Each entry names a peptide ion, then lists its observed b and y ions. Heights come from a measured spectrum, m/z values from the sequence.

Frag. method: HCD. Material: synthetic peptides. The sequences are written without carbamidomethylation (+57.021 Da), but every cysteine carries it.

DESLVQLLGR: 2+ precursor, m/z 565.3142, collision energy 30
175.1190 5 y1
232.1404 29 y2
245.0768 48 b2
332.1089 42 b3
343.2214 4 y6²⁺
345.2245 22 y3
445.1929 14 b4
458.3085 35 y4
544.2613 6 b5
586.3671 92 y5
685.4355 100 y6
785.4039 3 b7
798.5196 25 y7
885.5516 66 y8

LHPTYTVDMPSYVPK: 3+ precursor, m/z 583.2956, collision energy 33
147.1128 15 y1
244.1656 91 y2
251.1503 50 b2
343.2340 15 y3
345.6947 47 y6²⁺
357.1845 2 b6²⁺
411.2149 3 y7²⁺
449.2507 6 b4
464.2322 6 b8²⁺
506.2973 8 y4
593.3293 24 y5
612.3140 14 b5
690.3821 100 y6
713.3617 29 b6
812.4301 7 b7
821.4226 14 y7
927.4570 49 b8
936.4495 25 y8
1058.4976 6 b9

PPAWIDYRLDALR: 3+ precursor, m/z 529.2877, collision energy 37
175.1190 25 y1
195.1128 4 b2
266.1499 4 b3
288.2030 1 y2
359.2401 27 y3
452.2292 4 b4
453.7614 100 y7²⁺
474.2671 4 y4
511.2749 4 y8²⁺
565.3133 1 b5
567.8170 6 y9²⁺
587.3511 8 y5
614.3115 3 b10²⁺
660.8566 29 y10²⁺
680.3402 11 b6
696.3751 37 y11²⁺
744.9016 49 y12²⁺
906.5156 3 y7

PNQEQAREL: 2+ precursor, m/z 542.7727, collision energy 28
132.1019 4 y1
212.1030 81 b2
261.1445 2 y2
340.1616 30 b3
412.7041 11 b7²⁺
417.2456 25 y3
437.2249 4 y7²⁺
469.2041 24 b4
477.2254 37 b8²⁺
488.2827 39 y4
494.2463 12 y8²⁺
597.2627 6 b5
616.3413 59 y5
668.2998 2 b6
745.3839 69 y6
824.4009 3 b7
873.4424 100 y7
953.4435 7 b8
987.4854 94 y8

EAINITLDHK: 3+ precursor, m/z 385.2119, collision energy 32
142.5895 2 y2²⁺
147.1128 11 y1
201.0870 15 b2
284.1717 100 y2
307.1689 8 y5²⁺
314.1711 6 b3
399.1987 35 y3
420.7323 4 y7²⁺
428.2140 11 b4
512.2827 41 y4
613.3304 97 y5
726.4145 15 y6
840.4574 15 y7

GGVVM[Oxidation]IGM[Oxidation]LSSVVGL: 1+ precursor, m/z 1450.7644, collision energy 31
313.1870 26 b4
460.2224 94 b5
573.3065 100 b6
630.3279 61 b7
777.3633 96 b8
890.4474 61 b9
977.4794 41 b10
1064.5115 28 b11
1163.5798 25 b12
1262.6483 21 b13

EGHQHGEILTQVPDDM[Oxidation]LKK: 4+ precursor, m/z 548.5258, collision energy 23
431.7206 78 y7²⁺
444.7016 11 b8²⁺
501.2436 17 b9²⁺
551.7675 22 b10²⁺
595.8079 6 y10²⁺
615.7968 83 b11²⁺
652.3500 11 y11²⁺
665.3309 28 b12²⁺
765.3811 6 y6
862.4339 100 y7

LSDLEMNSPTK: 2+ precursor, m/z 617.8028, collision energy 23
147.1128 3 y1
201.1234 50 b2
316.1503 56 b3
345.2133 19 y3
429.2344 20 b4
432.2453 20 y4
460.2313 3 y8²⁺
517.7448 5 y9²⁺
546.2882 20 y5
558.2770 20 b5
561.2608 12 y10²⁺
677.3287 67 y6
689.3174 8 b6
803.3604 3 b7
806.3713 100 y7
890.3924 3 b8
919.4553 30 y8
1034.4823 86 y9
1121.5143 41 y10